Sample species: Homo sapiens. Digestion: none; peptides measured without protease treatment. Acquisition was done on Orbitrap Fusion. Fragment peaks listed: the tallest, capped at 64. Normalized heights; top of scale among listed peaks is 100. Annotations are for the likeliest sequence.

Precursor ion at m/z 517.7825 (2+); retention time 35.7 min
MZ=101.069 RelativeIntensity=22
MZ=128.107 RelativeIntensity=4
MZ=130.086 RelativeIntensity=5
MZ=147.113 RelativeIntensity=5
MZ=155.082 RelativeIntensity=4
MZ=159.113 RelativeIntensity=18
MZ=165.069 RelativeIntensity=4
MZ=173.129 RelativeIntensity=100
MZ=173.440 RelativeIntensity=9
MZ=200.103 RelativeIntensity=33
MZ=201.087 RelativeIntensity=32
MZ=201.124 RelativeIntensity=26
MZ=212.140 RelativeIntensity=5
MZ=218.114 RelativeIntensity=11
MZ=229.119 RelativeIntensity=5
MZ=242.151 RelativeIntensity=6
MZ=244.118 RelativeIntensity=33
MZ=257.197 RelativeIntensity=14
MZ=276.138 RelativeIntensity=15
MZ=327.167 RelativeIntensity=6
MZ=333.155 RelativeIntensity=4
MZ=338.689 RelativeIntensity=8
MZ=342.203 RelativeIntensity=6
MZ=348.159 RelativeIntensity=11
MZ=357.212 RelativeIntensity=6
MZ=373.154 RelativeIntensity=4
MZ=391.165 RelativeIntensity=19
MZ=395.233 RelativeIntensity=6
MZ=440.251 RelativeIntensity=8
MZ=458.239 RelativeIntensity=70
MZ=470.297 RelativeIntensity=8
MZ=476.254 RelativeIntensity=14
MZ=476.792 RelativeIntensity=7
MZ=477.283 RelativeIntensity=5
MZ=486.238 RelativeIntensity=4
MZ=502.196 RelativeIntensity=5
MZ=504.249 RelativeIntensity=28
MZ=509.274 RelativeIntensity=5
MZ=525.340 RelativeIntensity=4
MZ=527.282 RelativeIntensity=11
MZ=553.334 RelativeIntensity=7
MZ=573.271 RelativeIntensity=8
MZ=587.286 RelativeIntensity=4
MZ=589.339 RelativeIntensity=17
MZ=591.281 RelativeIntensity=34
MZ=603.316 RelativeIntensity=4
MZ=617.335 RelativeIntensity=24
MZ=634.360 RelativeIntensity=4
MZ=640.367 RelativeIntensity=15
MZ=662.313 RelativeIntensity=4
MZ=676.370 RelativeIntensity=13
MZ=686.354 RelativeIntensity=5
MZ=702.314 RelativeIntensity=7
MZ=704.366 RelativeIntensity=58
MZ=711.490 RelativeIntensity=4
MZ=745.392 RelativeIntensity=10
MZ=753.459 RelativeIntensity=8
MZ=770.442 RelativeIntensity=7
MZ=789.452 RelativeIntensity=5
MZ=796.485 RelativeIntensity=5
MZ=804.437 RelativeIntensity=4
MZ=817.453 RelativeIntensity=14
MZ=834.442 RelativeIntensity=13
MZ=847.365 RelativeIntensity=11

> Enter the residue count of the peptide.
Length: 9 residues.

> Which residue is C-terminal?
Residue: alanine (A).

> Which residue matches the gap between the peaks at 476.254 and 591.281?
A residue mass of 115.027, that of aspartate (D), matches the observed gap of 115.027.

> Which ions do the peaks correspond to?
173.129 [a2] | 458.239 [b4-H2O] | 704.366 [b6] | 591.281 [b5] | 200.103 [y2-H2O] | 201.087 [y2-NH3] | 504.249 [int(M[+15.9949]KDI)] | 201.124 [b2] | 391.165 [int(M[+15.9949]KD)] | 640.367 [b6-CH4SO] | 276.138 [int(M[+15.9949]K)] | 817.453 [b7] | 476.254 [b4] | 834.442 [y7] | 676.370 [a6] | 527.282 [b5-CH4SO] | 218.114 [y2] | 348.159 [b3] | 573.271 [b5-H2O] | 470.297 [int(KDIL)] | 770.442 [y7-CH4SO] | 357.212 [int(KDI)] | 342.203 [int(DIL)] | 242.151 [int(LQ)] | 789.452 [a7] | 509.274 [precursor-NH3^2+] | 686.354 [b6-H2O] | 229.119 [int(DI)]

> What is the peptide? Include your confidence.
TVM[+15.9949]KDILQA, 99%

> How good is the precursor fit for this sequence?
Against the calculated m/z of 517.7812, the error is +2.6 ppm.

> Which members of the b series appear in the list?
b2, b3, b4, b5, b6 and b7.